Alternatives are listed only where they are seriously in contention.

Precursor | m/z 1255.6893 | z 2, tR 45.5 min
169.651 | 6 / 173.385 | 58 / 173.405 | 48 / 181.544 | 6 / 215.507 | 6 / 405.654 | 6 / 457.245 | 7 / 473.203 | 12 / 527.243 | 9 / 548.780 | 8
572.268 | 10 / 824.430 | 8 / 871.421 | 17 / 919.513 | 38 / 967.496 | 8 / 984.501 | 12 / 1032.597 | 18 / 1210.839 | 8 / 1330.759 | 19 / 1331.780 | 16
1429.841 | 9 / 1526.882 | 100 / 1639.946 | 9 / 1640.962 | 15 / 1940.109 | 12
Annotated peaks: b5 at 473.203; b6 at 572.268; b9 at 871.421; y9 at 919.513; b10 at 984.501; y10 at 1032.597; y13 at 1330.759; y14 at 1429.841; y15 at 1526.882; y16 at 1639.946; y16 iso1 at 1640.962
Best hit: SEGAQVGELLPVGQILPTSTSVSLK
Certainty: fairly high
Mods: none; Matched intensity: 56%; Bonds covered: 8 of 24; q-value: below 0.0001; Protein match: Leucine-specific-binding protein (livK, A0A0D8FQH3); Location: 380-404; Taxon: Ferrimicrobium acidiphilum; Peptide ends: one end was not made by the enzyme; Residues whose order the peaks leave open: S1-Q5, G7-L9, G13-I15, P17-K25

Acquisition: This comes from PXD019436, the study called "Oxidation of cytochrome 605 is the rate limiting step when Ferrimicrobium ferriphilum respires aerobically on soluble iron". Origin (species): Ferrimicrobium acidiphilum DSM 19497. The proteins underwent trypsin digestion. Recorded with HCD fragmentation (instrument: Orbitrap Fusion).